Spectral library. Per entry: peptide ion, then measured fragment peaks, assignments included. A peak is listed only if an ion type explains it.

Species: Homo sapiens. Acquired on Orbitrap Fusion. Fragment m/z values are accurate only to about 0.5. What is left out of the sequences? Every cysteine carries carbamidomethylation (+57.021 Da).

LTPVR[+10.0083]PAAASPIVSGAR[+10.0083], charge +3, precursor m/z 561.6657
185.13 <12%> [y1]
187.18 <21%> [a2]
197.11 <4%> [b2-H2O]
215.11 <10%> [b2]
313.17 <4%> [y3]
400.21 <13%> [y4]
499.28 <26%> [y5]
500.28 <4%> [y5 isotope]
612.37 <10%> [y6]
613.32 <4%> [y6 isotope]
709.41 <14%> [y7]
710.39 <6%> [y7 isotope]
735.02 <100%> [y15²⁺]
974.55 <3%> [b10]
1106.51 <13%> [y12]
1107.57 <9%> [y12 isotope]
P(correct): 0.99

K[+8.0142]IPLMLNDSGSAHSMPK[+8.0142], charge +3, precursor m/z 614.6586
155.04 <39%> [y1]
232.16 <42%> [b2-H2O]
234.10 <24%> [y2-H2O]
250.16 <38%> [b2]
252.15 <100%> [y2]
342.12 <91%> [y10³⁺]
383.16 <27%> [y3]
455.22 <47%> [y9²⁺]
470.17 <39%> [y4]
531.85 <42%> [y15³⁺]
569.58 <30%> [y11²⁺ or y16³⁺]
607.20 <38%> [y5]
626.49 <26%> [y12²⁺]
678.36 <22%> [y6]
692.20 <22%> [y13²⁺]
765.37 <27%> [y7]
796.69 <24%> [y15²⁺]
822.39 <56%> [y8]
909.39 <53%> [y9]
910.38 <27%> [y9 isotope]
1024.34 <33%> [y10]
1025.43 <25%> [y10 isotope]
1138.42 <76%> [y11]
1139.43 <53%> [y11 isotope]
1251.51 <49%> [y12]
1252.45 <24%> [y12 isotope]
1382.59 <28%> [y13]
P(correct): 0.99